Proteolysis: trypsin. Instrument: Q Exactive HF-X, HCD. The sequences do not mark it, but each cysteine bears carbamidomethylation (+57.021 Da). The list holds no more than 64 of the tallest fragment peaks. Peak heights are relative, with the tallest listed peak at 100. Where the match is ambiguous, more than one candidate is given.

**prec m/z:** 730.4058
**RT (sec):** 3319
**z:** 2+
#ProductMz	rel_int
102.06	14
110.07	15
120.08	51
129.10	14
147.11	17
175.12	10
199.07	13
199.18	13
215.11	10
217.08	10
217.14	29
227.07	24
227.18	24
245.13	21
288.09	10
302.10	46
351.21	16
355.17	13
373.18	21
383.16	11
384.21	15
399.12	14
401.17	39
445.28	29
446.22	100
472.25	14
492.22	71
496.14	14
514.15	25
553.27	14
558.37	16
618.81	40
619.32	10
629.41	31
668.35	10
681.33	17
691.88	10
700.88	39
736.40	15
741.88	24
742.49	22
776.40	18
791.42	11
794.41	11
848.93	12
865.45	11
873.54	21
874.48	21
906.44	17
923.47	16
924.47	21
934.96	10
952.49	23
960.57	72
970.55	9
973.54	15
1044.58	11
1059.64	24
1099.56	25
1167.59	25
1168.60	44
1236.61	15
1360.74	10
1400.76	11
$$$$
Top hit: VN(deam)GEVSMIAIGAGLK (confident, 99%)
Formula: C63H110N16O21S
Fragment ions:
mz,ion
102.06,imm. E
129.10,y1-H2O
147.11,y1
215.11,b2
302.10,N(deam)GE internal
373.18,a4
383.16,b4-H2O
401.17,b4
445.28,y5
558.37,y6
629.41,y7
742.49,y8
873.54,y9
960.57,y10
1059.64,y11
1360.74,y14